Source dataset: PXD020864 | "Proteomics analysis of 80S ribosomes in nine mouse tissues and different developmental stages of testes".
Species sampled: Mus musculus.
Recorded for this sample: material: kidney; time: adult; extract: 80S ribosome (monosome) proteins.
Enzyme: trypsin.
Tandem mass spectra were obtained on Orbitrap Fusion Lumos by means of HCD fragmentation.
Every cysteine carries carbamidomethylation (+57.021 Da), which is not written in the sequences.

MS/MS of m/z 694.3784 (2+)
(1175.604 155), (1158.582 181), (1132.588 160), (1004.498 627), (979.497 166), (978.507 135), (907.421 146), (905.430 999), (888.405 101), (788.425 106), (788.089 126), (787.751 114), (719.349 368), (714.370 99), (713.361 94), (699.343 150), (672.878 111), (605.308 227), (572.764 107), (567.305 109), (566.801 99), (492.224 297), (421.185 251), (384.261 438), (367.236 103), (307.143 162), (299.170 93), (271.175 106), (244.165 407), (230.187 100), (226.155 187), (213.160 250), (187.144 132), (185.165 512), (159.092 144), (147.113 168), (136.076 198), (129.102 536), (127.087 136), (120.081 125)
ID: LVK[Carbamyl]VWNLANCK 0.80; else [Carbamyl]-LVKVWNLANCK 0.10
Positional isomers that this scan does not fully resolve.
Protein match: Small ribosomal subunit protein RACK1 (Rack1, P68040); Residues: 173-183; Protein's organism: Mus musculus; Precursor neutral mass: 1386.742 Da
Assignments, taking the likeliest candidate: 129.102 -> y1-H2O, 147.113 -> y1, 159.092 -> imm(W), 185.165 -> a2, 213.160 -> b2, 271.175 -> int. VK[Carbamyl], 299.170 -> int. NLA, 307.143 -> y2, 367.236 -> b3-NH3, 384.261 -> b3, 421.185 -> y3, 492.224 -> y4, 605.308 -> y5, 719.349 -> y6, 888.405 -> y7-NH3, 905.430 -> y7, 1004.498 -> y8, 1158.582 -> y9-NH3, 1175.604 -> y9